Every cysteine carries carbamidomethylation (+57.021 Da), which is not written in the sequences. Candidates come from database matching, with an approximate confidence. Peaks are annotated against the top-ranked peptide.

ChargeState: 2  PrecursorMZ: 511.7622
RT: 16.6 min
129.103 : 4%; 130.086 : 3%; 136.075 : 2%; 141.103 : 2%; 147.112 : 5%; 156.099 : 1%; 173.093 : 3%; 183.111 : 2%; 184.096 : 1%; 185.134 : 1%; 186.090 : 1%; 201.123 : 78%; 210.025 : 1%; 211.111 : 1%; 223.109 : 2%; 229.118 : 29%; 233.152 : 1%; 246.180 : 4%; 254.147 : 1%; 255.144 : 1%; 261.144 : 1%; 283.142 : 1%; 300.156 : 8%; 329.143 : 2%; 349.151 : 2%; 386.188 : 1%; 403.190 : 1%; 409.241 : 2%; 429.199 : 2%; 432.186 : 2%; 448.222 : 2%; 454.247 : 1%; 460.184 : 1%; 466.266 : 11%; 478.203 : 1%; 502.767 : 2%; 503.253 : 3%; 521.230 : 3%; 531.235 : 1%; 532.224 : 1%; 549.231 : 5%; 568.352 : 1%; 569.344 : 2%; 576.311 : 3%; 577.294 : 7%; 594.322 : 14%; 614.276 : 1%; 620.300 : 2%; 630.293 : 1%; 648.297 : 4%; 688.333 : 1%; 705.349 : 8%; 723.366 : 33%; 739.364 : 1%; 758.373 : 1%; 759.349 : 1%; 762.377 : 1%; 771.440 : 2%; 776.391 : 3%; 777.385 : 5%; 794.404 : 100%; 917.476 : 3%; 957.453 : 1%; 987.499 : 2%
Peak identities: y1 +K 147.112, y2 +V 246.180, y3 +Y 409.241, y4 +G 466.266, y5 +Q 594.322, y6 +E 723.366, y7 +A 794.404, y8^2+ +L 454.247, b2 +DL 229.118, b3 +A 300.156, b4 +E 429.199, b6 +QG 614.276, y1-H2O 129.103, y1-NH3 130.086, y5-NH3 577.294, y6-H2O 705.349, y7-H2O 776.391, a2 201.123, internal AEQ 329.143, internal QGY 349.151, internal QGYV 448.222, imm Y 136.075
Rank 1: DLAEQGYVK [near certain]
Calculated monoisotopic mass: 1021.5080 Da | Precursor mass error: +1.8 ppm | Bond coverage: 8 of 8 | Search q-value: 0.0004 | Measured neutral mass: 1021.510 Da

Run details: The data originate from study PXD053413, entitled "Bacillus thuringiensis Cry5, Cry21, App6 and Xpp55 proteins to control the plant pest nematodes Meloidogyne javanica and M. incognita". Source species: Bacillus thuringiensis. The sample was digested using trypsin. The instrument used was TripleTOF 6600.